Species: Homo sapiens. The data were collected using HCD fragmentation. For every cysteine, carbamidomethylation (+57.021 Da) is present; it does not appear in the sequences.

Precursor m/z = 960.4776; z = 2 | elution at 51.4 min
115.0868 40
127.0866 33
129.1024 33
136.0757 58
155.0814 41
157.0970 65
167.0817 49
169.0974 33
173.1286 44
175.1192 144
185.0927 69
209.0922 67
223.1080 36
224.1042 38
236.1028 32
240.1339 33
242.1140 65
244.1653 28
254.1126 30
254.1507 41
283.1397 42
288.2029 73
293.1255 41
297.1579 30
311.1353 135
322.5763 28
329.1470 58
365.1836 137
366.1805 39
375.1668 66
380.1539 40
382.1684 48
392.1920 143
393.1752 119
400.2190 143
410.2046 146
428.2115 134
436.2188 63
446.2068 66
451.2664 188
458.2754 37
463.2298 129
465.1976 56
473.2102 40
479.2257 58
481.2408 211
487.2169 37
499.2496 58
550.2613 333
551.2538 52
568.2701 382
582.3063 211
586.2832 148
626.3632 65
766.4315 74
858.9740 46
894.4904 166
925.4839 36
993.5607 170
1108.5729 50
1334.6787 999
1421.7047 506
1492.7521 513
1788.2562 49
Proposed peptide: GPSSVASPEDVQALMYLR - very strong, 99%
Calculated monoisotopic mass: 1918.9459 Da; Precursor mass error: -2.7 ppm; Share of listed intensity explained: 69%; Backbone bonds with an ion: 14 of 17; Source protein: Polyamine deacetylase HDAC10 (HDAC10, Q969S8); Protein's organism: Homo sapiens
Marked peaks: y1 +R (175.1192) | y2 +L (288.2029) | y3 +Y (451.2664) | y4 +M (582.3063) | y6 +AL (766.4315) | y7 +Q (894.4904) | y8 +V (993.5607) | y9 +D (1108.5729) | y11 +PE (1334.6787) | y12 +S (1421.7047) | y13 +A (1492.7521) | b2 +GP (155.0814) | b3 +S (242.1140) | b4 +S (329.1470) | b5 +V (428.2115) | b6 +A (499.2496) | b7 +S (586.2832) | b3-H2O (224.1042) | b4-H2O (311.1353) | b5-H2O (410.2046) | b6-H2O (481.2408) | b7-H2O (568.2701) | a2 (127.0866) | a5 (400.2190) | PS-CO internal (157.0970) | PS-H2O internal (167.0817) | PS internal (185.0927) | imm(Y) (136.0757)